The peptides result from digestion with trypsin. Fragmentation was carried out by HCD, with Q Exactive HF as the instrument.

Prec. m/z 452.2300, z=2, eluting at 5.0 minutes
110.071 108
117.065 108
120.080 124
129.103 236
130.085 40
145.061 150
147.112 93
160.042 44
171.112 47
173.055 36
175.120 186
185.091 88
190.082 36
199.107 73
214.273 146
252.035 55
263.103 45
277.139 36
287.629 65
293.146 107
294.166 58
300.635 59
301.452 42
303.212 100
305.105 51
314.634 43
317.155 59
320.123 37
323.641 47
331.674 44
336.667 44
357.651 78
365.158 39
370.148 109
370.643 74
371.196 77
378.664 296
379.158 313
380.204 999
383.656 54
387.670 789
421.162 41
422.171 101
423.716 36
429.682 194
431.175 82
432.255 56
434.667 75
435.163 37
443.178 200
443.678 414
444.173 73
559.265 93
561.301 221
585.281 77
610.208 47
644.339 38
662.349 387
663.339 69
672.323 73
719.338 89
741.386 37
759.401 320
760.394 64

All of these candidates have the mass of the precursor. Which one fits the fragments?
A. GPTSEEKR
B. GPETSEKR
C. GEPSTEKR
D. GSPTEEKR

Option D, GSPTEEKR.

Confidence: 99%
Assignments: {"y6++": 380.204, "y5": 662.349, "y6": 759.401, "y4": 561.301, "y1": 175.120, "b2": 145.061, "a2": 117.065, "y2": 303.212, "y6-H2O++": 371.196, "y3": 432.255, "y5++": 331.674, "y5-H2O": 644.339, "y6-H2O": 741.386, "y7++": 423.716}